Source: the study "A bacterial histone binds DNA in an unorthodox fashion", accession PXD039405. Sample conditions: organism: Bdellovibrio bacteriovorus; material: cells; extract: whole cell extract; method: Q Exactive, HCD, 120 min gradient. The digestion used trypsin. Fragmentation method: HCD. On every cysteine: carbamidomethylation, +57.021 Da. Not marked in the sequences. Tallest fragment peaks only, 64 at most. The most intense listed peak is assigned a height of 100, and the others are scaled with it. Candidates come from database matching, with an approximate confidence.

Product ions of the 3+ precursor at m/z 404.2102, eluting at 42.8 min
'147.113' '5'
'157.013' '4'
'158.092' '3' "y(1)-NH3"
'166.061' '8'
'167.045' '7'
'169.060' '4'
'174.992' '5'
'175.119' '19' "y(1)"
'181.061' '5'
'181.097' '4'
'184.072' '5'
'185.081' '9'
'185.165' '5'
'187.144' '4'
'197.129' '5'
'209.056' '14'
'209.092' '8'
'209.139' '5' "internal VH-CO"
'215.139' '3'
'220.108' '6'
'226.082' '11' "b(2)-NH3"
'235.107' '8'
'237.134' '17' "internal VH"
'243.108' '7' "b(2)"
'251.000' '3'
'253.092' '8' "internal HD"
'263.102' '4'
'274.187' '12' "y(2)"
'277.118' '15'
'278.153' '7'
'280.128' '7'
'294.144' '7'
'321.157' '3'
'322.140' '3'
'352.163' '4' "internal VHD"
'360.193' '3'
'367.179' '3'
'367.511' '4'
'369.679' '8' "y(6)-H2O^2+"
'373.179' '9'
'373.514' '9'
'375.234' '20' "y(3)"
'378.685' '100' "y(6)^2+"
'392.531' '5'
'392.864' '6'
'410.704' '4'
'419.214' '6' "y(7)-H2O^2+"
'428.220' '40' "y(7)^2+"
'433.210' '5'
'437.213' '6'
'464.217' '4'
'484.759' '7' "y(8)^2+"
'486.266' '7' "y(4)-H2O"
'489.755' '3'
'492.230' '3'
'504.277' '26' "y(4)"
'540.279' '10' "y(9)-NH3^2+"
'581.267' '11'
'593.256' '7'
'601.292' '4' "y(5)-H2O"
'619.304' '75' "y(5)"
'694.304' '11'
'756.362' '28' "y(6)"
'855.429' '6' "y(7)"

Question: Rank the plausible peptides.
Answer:
1. NQLVHDETVR	0.99

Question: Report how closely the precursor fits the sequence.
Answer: Calculation gives m/z 404.2107, hence an error of -1.2 ppm.

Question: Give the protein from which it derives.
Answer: histidine kinase (B9G79_02145, A0A1Z3N4Q8, Bdellovibrio bacteriovorus), residues 297 to 306; it is shared, with other genes numbering 3.

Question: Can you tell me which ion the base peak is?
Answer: The peak at m/z 378.685 comes from y(6)^2+, that is, the last 6 residues (HDETVR), charge 2+.